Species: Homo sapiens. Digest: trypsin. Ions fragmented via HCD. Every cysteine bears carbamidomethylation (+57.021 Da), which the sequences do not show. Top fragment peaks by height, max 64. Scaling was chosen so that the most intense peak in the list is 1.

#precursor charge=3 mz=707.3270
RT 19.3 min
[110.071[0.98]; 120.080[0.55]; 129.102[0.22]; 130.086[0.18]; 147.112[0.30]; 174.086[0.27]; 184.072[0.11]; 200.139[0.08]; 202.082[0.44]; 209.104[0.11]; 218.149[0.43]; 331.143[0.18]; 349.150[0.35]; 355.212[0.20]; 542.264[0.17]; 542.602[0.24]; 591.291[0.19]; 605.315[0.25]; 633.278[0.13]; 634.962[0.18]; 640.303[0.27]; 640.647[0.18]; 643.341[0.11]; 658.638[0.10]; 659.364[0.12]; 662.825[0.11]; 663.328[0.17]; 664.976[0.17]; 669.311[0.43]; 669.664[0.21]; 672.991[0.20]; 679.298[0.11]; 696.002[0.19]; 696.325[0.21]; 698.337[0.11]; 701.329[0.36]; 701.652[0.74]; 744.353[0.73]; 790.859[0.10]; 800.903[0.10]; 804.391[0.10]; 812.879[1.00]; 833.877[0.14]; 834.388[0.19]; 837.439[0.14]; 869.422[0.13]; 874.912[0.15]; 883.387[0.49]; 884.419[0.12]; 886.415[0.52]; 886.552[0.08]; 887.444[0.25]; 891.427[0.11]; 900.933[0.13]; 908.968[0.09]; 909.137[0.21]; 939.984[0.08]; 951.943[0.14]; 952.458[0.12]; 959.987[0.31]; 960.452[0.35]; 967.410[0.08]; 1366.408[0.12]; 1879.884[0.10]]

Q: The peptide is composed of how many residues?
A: The peptide has 18 residues.

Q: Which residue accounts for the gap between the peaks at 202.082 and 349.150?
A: Between the peaks lies a gap of 147.068, matching phenylalanine (F), for which the residue mass is 147.068.

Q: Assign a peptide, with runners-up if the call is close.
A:
  NSFFHYDSHSRSNSVHAK [0.99]

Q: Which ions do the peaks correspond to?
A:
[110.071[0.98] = imm H; 120.080[0.55] = imm F; 129.102[0.22] = y1-H2O; 130.086[0.18] = y1-NH3; 147.112[0.30] = y1; 174.086[0.27] = a2; 184.072[0.11] = b2-H2O; 200.139[0.08] = y2-H2O; 202.082[0.44] = b2; 209.104[0.11] = HA internal; 218.149[0.43] = y2; 331.143[0.18] = b3-H2O; 349.150[0.35] = b3; 355.212[0.20] = y3; 542.264[0.17] = n/a; 542.602[0.24] = n/a; 591.291[0.19] = n/a; 605.315[0.25] = n/a; 633.278[0.13] = b5; 634.962[0.18] = n/a; 640.303[0.27] = y16+++; 640.647[0.18] = n/a; 643.341[0.11] = n/a; 658.638[0.10] = n/a; 659.364[0.12] = n/a; 662.825[0.11] = y12++; 663.328[0.17] = y12++ M+1; 664.976[0.17] = n/a; 669.311[0.43] = y17+++; 669.664[0.21] = n/a; 672.991[0.20] = n/a; 679.298[0.11] = n/a; 696.002[0.19] = n/a; 696.325[0.21] = n/a; 698.337[0.11] = n/a; 701.329[0.36] = precursor-H2O+++; 701.652[0.74] = precursor-NH3+++; 744.353[0.73] = y13++; 790.859[0.10] = n/a; 800.903[0.10] = n/a; 804.391[0.10] = n/a; 812.879[1.00] = y14++; 833.877[0.14] = n/a; 834.388[0.19] = n/a; 837.439[0.14] = n/a; 869.422[0.13] = n/a; 874.912[0.15] = n/a; 883.387[0.49] = b15++; 884.419[0.12] = n/a; 886.415[0.52] = y15++; 886.552[0.08] = n/a; 887.444[0.25] = n/a; 891.427[0.11] = n/a; 900.933[0.13] = n/a; 908.968[0.09] = n/a; 909.137[0.21] = n/a; 939.984[0.08] = n/a; 951.943[0.14] = n/a; 952.458[0.12] = n/a; 959.987[0.31] = n/a; 960.452[0.35] = n/a; 967.410[0.08] = n/a; 1366.408[0.12] = n/a; 1879.884[0.10] = n/a]